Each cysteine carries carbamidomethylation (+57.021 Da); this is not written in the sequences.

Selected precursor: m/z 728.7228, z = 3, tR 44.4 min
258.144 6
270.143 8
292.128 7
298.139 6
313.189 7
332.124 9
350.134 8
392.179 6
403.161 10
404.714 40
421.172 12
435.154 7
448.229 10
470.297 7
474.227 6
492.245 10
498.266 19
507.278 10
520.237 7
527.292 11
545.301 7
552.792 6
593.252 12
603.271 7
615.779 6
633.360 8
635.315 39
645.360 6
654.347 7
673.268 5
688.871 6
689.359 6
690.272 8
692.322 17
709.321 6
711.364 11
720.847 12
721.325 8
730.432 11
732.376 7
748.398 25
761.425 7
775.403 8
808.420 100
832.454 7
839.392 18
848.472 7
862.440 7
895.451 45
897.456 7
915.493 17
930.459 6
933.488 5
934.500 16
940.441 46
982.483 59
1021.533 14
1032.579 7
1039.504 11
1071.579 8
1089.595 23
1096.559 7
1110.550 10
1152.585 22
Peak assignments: y5 at 507.278, y6 at 654.347, y7 at 711.364, y8 at 808.420, y8++ at 404.714, y9 at 895.451, y9++ at 448.229, y10 at 982.483, y12 at 1152.585, b4 at 470.297, b5 at 633.360, b6 at 761.425, b7 at 832.454, b9 at 1032.579, b10 at 1089.595, b10++ at 545.301, b12++ at 645.360, b13++ at 688.871, b8-H2O at 915.493, b10-H2O at 1071.579, int TVG at 258.144, int YQ at 292.128, int DIY at 392.179, int DIYQ at 520.237
Peptide call: LKDIYQATVGISSPGFTTSAK 0.99
Theoretical neutral mass: 2183.1474 Da; Mass error: -0.4 ppm; Cleavages seen: 12 of 20; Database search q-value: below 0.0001; Precursor neutral mass: 2183.147 Da; Order not shown by the fragments: L1-I4, T8-V9, T17-K21
Probably mixed in: SSMESSVIPSFER, 2+, precursor 728.34. Ions: b4 at 435.154, y5 at 635.315, y6 at 748.398, y8 at 934.500, y9 at 1021.533

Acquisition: In terms of species, the sample is from Arabidopsis thaliana. The sample: extract: IgG bead affinity purification, in-gel tryptic digest. Peptides were produced with trypsin as the protease. The spectra were recorded on maXis.